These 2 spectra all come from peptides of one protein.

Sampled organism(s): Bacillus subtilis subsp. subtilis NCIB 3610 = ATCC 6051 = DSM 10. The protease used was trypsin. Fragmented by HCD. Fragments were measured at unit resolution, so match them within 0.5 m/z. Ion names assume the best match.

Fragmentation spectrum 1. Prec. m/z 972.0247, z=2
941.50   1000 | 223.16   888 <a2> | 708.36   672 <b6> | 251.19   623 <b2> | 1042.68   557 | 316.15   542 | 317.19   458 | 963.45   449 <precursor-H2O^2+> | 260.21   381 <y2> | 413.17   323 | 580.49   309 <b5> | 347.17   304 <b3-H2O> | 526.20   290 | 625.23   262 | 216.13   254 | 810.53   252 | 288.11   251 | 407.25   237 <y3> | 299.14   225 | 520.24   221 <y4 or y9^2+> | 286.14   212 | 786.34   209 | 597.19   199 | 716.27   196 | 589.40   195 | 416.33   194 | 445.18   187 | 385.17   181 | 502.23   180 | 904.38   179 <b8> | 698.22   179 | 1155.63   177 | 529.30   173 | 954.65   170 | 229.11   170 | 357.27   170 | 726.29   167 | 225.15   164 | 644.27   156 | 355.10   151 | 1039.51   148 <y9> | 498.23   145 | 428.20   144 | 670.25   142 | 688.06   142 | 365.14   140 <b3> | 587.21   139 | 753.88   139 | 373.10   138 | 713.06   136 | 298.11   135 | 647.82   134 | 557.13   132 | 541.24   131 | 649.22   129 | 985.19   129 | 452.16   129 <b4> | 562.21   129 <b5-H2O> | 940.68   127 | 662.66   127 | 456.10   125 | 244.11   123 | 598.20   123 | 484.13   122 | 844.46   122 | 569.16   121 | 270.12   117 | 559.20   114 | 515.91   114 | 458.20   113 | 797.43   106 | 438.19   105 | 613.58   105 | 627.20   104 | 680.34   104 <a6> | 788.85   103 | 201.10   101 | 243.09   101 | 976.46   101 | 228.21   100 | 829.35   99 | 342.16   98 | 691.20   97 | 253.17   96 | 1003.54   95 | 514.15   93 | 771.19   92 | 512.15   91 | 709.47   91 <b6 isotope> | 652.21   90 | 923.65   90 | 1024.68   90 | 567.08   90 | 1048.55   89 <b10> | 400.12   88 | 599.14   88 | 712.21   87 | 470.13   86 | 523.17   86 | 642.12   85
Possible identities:
- HINSQQPVGSFVELFIK (prob. 99%)

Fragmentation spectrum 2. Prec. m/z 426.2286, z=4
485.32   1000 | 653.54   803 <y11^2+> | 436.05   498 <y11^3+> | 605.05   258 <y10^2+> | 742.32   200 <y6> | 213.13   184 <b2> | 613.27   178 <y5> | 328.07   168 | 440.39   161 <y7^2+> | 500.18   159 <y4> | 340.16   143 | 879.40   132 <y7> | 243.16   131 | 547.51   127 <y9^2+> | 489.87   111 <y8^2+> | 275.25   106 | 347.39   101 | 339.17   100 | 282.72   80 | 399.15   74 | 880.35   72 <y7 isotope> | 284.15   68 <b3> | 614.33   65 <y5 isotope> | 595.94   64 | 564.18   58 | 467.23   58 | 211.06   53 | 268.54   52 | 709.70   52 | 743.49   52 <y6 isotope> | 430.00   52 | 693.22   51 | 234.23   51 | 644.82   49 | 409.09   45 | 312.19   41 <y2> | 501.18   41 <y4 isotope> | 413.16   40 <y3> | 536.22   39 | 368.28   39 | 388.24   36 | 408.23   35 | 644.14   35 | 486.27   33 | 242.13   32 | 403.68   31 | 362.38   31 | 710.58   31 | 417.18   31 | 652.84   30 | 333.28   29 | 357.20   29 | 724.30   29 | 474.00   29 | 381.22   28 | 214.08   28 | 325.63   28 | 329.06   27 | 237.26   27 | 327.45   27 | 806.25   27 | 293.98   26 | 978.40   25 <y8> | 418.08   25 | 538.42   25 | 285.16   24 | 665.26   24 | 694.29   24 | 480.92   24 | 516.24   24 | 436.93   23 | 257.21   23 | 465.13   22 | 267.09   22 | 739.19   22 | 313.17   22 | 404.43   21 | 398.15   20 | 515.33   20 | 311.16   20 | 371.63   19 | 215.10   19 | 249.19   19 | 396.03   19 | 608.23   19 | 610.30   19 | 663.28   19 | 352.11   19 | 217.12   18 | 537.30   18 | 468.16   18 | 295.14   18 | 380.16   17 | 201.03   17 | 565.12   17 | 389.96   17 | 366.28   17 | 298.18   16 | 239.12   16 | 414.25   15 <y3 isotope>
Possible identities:
- VLALPDDVHELSTHR (prob. 99%)

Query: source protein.
Uncharacterized protein YxnB (yxnB, O34704).

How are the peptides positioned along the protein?
VLALPDDVHELSTHR (6-20), HINSQQPVGSFVELFIK (64-80).

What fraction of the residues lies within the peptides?
32 out of 160 residues (20%).